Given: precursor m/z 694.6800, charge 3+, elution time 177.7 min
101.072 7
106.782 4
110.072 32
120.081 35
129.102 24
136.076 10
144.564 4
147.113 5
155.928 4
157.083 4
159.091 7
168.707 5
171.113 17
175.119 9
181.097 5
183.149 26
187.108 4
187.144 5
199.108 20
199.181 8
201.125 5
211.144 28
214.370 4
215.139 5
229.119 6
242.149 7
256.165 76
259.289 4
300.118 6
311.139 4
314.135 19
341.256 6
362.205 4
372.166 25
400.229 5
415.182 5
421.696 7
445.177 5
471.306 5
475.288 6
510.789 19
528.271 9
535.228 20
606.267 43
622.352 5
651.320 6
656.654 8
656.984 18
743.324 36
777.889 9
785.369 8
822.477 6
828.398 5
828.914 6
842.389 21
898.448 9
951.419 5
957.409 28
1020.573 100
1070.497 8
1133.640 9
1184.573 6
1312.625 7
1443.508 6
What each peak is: 175.119 = y1 | 535.228 = y4 | 606.267 = y5 | 743.324 = y6 | 372.166 = y6^2 | 842.389 = y7 | 421.696 = y7^2 | 957.409 = y8 | 1070.497 = y9 | 1312.625 = y11 | 777.889 = y13^2 | 828.398 = y14^2 | 656.984 = y17^3 | 211.144 = b2 | 528.271 = b5 | 183.149 = a2 | 314.135 = int. PTD | 415.182 = int. PTDT | 110.072 = imm H
Candidate peptides:
#1 LPTDTLQ[Deamidated]ELLDVHAAC[Carbamidomethyl]ER (confidence 0.60)
#2 LPTDTLQELLDVHAAC[Carbamidomethyl]ER at M+1 (confidence 0.40)
Protein: Guanylate-binding protein 4 (GBP4, Q96PP9) | Species: Homo sapiens

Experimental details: Material from Homo sapiens was analysed. Conditions of this sample: material: peripheral blood mononuclear cells; treatment: inflammatory stimulation plus dexamethasone; extract: cytoplasmic proteins. The protein sample was treated with trypsin for digestion. Precursor fragmentation: HCD.